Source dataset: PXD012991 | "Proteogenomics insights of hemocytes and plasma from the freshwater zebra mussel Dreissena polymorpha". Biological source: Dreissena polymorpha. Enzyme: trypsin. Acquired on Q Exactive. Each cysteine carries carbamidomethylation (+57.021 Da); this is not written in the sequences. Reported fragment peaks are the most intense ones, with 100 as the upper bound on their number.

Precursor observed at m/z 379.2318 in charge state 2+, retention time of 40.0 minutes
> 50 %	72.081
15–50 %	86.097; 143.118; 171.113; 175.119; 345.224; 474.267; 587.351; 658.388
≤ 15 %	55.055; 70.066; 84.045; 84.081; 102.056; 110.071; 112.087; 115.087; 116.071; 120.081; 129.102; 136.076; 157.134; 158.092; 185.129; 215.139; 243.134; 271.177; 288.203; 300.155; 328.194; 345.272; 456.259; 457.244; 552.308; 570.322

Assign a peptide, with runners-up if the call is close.
VALEGLR
Reliability: 99%
Runners-up: n/a

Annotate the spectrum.
72.08 (V immonium), 84.05 (E-H2O immonium), 86.10 (L/I immonium), 102.06 (E immonium), 112.09 (R-NH3 immonium), 143.12 (a2), 157.13 (int AL-CO), 158.09 (y1-NH3), 171.11 (b2), 175.12 (y1), 185.13 (int AL), 215.14 (int LE-CO), 243.13 (int LE), 271.18 (y2-NH3), 288.20 (y2), 300.16 (int LEG), 345.22 (y3), 456.26 (y4-H2O), 457.24 (y4-NH3), 474.27 (y4), 570.32 (y5-NH3), 587.35 (y5), 658.39 (y6)